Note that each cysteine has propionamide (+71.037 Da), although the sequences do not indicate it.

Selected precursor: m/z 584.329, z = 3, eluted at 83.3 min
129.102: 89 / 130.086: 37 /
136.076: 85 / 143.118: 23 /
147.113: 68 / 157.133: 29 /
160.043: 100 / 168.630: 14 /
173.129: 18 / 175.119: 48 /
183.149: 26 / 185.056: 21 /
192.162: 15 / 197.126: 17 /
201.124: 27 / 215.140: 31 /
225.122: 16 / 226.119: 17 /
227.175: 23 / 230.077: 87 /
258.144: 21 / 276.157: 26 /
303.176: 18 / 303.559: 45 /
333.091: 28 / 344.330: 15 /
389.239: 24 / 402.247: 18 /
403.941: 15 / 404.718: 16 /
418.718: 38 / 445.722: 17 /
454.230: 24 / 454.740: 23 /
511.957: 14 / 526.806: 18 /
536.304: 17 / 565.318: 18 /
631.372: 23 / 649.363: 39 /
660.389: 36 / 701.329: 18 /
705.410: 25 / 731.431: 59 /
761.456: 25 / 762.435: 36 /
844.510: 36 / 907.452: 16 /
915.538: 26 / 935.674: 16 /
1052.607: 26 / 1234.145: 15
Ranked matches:
  DNLDKLHALASALLEK (confidence 99%)
Chemical formula: C77H131N21O25 | Theoretical neutral mass: 1749.9625 Da | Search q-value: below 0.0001 | Neutral mass: 1749.965 Da | Order taken from the database: D1-N2, L3-L6, S11-L13
Peak identities: 129.102 y1-H2O, 130.086 y1-NH3, 147.113 y1, 230.077 b2, 258.144 y2-H2O, 276.157 y2, 389.239 y3, 418.718 b7 2+, 445.722 b8-NH3 2+, 454.230 b8 2+, 526.806 y10 2+, 660.389 y6, 731.431 y7, 761.456 y14 2+, 844.510 y8, 907.452 b8, 915.538 y9, 1052.607 y10

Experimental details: The sample was prepared from Bos taurus. Conditions of this sample: strain: German Holstein; material: kidney cortex and medulla; medium: total mixed ration, 15% crude protein. The peptides come from proteins digested with trypsin. Measurements were performed with Q Exactive HF as the instrument.